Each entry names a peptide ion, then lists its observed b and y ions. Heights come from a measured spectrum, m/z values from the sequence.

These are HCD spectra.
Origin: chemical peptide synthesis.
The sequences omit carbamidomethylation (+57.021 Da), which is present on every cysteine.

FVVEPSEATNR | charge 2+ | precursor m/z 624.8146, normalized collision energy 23
(175.12, 3) (y1);
(247.14, 426) (b2);
(289.16, 9) (y2);
(339.16, 3) (y6^2);
(346.21, 194) (b3);
(387.69, 261) (y7^2);
(390.21, 18) (y3);
(452.21, 40) (y8^2);
(461.25, 26) (y4);
(475.26, 270) (b4);
(501.75, 122) (y9^2);
(551.28, 17) (y10^2);
(572.31, 6) (b5);
(590.29, 15) (y5);
(659.34, 4) (b6);
(677.32, 33) (y6);
(774.37, 999) (y7);
(788.38, 6) (b7);
(859.42, 4) (b8);
(903.42, 326) (y8);
(1002.49, 474) (y9);
(1101.55, 12) (y10)

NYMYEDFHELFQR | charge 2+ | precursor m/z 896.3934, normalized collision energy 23
(175.12, 183) (y1);
(278.11, 500) (b2);
(303.18, 157) (y2);
(409.15, 605) (b3);
(450.25, 280) (y3);
(563.33, 289) (y4);
(572.22, 180) (b4);
(610.79, 71) (y9^2);
(692.32, 468) (y10^2);
(701.26, 117) (b5);
(757.84, 999) (y11^2);
(816.29, 187) (b6);
(829.43, 404) (y6);
(839.37, 302) (y12^2);
(963.36, 88) (b7);
(976.50, 422) (y7);
(1091.53, 347) (y8);
(1100.41, 176) (b8);
(1220.57, 412) (y9);
(1229.46, 145) (b9);
(1342.54, 154) (b10);
(1383.63, 443) (y10);
(1489.61, 34) (b11);
(1514.67, 171) (y11);
(1617.67, 27) (b12)

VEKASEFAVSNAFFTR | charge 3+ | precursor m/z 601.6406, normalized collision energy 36
(175.12, 196) (y1);
(229.12, 79) (b2);
(258.14, 36) (b5^2);
(276.17, 100) (y2);
(285.66, 9) (y4^2);
(357.21, 28) (b3);
(396.20, 45) (b7^2);
(423.24, 373) (y3);
(428.25, 63) (b4);
(431.72, 28) (b8^2);
(515.28, 36) (b5);
(570.30, 546) (y4);
(580.30, 13) (y10^2);
(617.31, 35) (b12^2);
(641.34, 385) (y5);
(644.33, 122) (b6);
(755.38, 411) (y6);
(791.39, 161) (b7);
(842.42, 999) (y7);
(862.43, 259) (b8);
(941.48, 209) (y8);
(961.50, 35) (b9);
(1012.52, 56) (y9)

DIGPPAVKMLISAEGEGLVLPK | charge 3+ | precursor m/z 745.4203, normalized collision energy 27
(147.11, 201) (y1);
(229.12, 288) (b2);
(244.17, 957) (y2);
(286.14, 139) (b3);
(357.25, 476) (y3);
(506.79, 75) (y10^2);
(511.79, 193) (b10^2);
(626.42, 272) (y6);
(711.89, 108) (b14^2);
(740.40, 205) (b15^2);
(804.92, 118) (b16^2);
(812.49, 999) (y8);
(833.43, 210) (b17^2);
(909.49, 202) (b9);
(926.53, 338) (y18^2);
(941.53, 857) (y9);
(975.06, 216) (y19^2);
(1003.57, 666) (y20^2);
(1012.57, 382) (y10);
(1022.57, 421) (b10);
(1099.60, 520) (y11);
(1135.65, 371) (b11);
(1212.68, 130) (y12)

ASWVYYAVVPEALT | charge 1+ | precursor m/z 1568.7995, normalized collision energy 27
(304.19, 7) (y3);
(345.16, 57) (b3);
(444.22, 175) (b4);
(530.28, 483) (y5);
(607.29, 196) (b5);
(629.35, 252) (y6);
(728.42, 27) (y7);
(770.35, 311) (b6);
(799.46, 17) (y8);
(841.39, 680) (b7);
(940.46, 999) (b8);
(962.52, 22) (y9);
(1039.52, 456) (b9);
(1136.58, 9) (b10);
(1265.62, 11) (b11);
(1336.66, 25) (b12);
(1449.74, 15) (b13)

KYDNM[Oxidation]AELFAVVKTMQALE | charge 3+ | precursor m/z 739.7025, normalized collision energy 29
(148.06, 999) (y1);
(261.14, 531) (y2);
(332.18, 95) (y3);
(334.64, 27) (b5^2);
(407.19, 27) (b3);
(434.68, 115) (b7^2);
(460.24, 89) (y4);
(491.22, 133) (b8^2);
(564.76, 155) (b9^2);
(591.28, 31) (y5);
(600.27, 208) (b10^2);
(649.81, 97) (b11^2);
(668.27, 36) (b5);
(699.34, 24) (b12^2);
(739.90, 547) (y13^2);
(813.91, 81) (b14^2);
(820.42, 159) (y7);
(868.35, 269) (b7);
(879.43, 137) (b15^2);
(919.49, 205) (y8);
(943.46, 208) (b16^2);
(978.98, 439) (b17^2);
(981.43, 434) (b8);
(1018.56, 126) (y9);
(1035.52, 101) (b18^2);
(1089.60, 129) (y10);
(1128.50, 170) (b9);
(1199.54, 238) (b10);
(1298.61, 171) (b11);
(1397.68, 107) (b12)